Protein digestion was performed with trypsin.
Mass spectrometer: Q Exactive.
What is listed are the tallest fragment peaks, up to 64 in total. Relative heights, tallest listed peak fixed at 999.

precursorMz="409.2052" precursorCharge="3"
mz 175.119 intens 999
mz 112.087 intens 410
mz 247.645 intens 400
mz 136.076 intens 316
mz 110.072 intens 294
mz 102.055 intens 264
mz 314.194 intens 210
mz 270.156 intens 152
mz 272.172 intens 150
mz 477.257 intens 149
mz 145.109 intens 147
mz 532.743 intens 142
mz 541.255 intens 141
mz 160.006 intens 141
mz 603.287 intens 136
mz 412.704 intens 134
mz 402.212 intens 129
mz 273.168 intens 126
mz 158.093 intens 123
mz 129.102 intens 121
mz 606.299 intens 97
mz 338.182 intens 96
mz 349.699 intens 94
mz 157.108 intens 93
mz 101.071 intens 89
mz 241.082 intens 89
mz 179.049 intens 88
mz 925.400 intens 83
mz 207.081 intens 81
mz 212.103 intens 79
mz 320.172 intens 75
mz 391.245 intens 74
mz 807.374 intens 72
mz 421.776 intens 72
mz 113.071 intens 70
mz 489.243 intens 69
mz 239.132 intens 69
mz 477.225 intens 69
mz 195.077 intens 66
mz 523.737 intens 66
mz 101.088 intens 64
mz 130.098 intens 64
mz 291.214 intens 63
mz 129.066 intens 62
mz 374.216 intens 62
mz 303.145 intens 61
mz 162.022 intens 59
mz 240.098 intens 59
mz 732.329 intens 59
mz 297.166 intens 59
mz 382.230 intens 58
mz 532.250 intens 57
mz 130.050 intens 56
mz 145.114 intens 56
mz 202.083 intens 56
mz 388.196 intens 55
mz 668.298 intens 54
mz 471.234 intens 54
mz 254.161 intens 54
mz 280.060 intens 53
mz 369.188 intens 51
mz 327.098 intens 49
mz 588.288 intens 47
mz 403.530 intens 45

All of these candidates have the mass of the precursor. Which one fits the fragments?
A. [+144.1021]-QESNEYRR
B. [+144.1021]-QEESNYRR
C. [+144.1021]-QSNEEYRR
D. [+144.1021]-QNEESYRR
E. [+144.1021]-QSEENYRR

Choice A ([+144.1021]-QESNEYRR). The matched b and y ions number 10 for A, 7 for B, 6 for C, 5 for D and 7 for E.

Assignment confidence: 99%
Fragment matches:
y(1) +R: 175.119
y(3)++ +YR: 247.645
y(5)++ +NE: 369.188
y(6)++ +S: 412.704
y(7)++ +E: 477.225
b(1) +[+144.1021]-Q: 273.168
b(2) +E: 402.212
b(3) +S: 489.243
b(4) +N: 603.287
b(5) +E: 732.329
y(1)-H2O: 157.108
y(1)-NH3: 158.093
y(2)-NH3: 314.194
y(3)-NH3: 477.257
y(3)-NH3++: 239.132
y(4)-NH3: 606.299
y(6)-NH3: 807.374
b(3)-H2O: 471.234
a(2): 374.216
p-NH3+++: 403.530
internal SN: 202.083
internal YR: 320.172
Q immonium: 101.071
E immonium: 102.055
R-NH3 immonium: 112.087
Y immonium: 136.076
whole tag: 145.109